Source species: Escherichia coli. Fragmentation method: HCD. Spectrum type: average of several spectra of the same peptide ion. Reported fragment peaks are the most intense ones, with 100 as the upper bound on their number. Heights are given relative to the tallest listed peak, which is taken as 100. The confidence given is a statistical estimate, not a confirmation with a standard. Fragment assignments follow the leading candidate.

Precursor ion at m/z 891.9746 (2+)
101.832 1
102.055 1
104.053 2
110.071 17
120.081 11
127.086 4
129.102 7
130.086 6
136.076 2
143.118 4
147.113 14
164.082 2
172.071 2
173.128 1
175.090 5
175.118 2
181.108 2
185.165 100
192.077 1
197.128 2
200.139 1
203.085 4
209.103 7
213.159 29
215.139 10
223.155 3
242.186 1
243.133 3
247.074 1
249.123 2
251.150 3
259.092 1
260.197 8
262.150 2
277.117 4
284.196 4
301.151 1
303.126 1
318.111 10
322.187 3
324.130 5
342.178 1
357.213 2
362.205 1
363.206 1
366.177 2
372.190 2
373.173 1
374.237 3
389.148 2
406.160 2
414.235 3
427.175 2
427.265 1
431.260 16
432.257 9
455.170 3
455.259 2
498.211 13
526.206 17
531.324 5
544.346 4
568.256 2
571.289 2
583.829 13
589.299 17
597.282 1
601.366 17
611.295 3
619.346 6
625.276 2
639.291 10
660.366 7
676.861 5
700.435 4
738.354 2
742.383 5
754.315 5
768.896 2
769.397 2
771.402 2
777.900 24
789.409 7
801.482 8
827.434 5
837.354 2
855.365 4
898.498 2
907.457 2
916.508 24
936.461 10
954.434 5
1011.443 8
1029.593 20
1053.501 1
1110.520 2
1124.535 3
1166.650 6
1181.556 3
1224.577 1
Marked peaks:
y1: 147.11
y2: 260.20
y3: 374.24
y4: 431.26
y5: 544.35
y6: 601.37
y7: 700.44
y8: 801.48
y9: 916.51
y10: 1029.59
y11: 1166.65
y11(2+): 583.83
y12(2+): 619.35
b2: 213.16
b3: 284.20
y1-H2O: 129.10
y1-NH3: 130.09
y2-H2O: 242.19
y3-NH3: 357.21
y4-NH3: 414.24
y9-H2O: 898.50
b12-H2O(2+): 611.30
a2: 185.17
int. GN: 172.07
int. AH-CO: 181.11
int. AH: 209.10
int. HI-CO: 223.16
int. HI: 251.15
int. AHI: 322.19
int. DAH: 324.13
int. GIGN: 342.18
int. HID: 366.18
int. DTVG: 373.17
immonium M: 104.05
immonium H: 110.07
y4 13C: 432.26
Peptide call: LVAM[Oxidation]DAHIDTVGIGNIK
P(correct): 0.99
Modified residues: oxidation on M4 | Elemental formula: C77H131N21O25S | Intensity explained: 57% | Organism: Escherichia coli